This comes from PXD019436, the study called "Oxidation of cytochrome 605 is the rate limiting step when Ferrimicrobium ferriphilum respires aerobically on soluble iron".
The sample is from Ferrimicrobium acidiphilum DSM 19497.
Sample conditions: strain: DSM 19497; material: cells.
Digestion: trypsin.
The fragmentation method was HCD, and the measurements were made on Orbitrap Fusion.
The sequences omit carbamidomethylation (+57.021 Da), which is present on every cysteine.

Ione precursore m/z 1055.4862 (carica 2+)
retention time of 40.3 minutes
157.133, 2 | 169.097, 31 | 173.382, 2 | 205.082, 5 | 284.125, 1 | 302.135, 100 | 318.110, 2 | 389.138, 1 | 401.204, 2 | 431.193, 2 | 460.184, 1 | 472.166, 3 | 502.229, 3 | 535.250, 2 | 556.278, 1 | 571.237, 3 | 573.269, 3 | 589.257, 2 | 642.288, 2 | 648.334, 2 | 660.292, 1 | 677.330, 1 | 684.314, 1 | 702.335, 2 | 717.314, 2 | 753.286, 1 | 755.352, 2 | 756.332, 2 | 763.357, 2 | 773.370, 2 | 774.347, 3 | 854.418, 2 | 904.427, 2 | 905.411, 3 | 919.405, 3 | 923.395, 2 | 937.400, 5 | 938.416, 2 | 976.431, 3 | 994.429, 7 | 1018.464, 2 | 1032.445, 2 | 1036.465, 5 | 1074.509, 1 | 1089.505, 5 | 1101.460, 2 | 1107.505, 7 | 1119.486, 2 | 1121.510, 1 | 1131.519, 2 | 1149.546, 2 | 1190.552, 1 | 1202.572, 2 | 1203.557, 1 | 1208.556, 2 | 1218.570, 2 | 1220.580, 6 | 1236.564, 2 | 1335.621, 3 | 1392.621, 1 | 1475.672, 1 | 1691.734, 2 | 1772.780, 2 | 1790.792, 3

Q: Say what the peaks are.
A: y3 = 302.135 | internal PA = 169.097 | b12 = 1107.505 | b11 = 994.429 | b13 = 1220.580 | b12-18 = 1089.505 | b10 = 937.400 | y2 = 205.082 | b10-18 = 919.405 | b6 = 573.269 | b9 = 774.347 | b14 = 1335.621 | b5 = 502.229 | b11-18 = 976.431 | b19-18 = 1790.792 | b18-18 = 1691.734 | b13-18 = 1202.572 | y4 = 401.204 | a2 = 157.133 | b9-18 = 756.332 | internal MDA = 318.110 | b4 = 431.193 | b8 = 717.314 | b7-18 = 642.288 | b15 = 1392.621 | b7 = 660.292 | b16-18 = 1475.672 | y3-18 = 284.125

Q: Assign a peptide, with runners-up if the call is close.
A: AIMDAASGGYGLIDGTDTVPAD
Conf.: 99%

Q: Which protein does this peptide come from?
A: Heme-binding protein A (hbpA, A0A0D8FTQ9), residues 310 to 331.

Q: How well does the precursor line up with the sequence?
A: Theoretical m/z = 1055.4859, thus error = +0.3 ppm.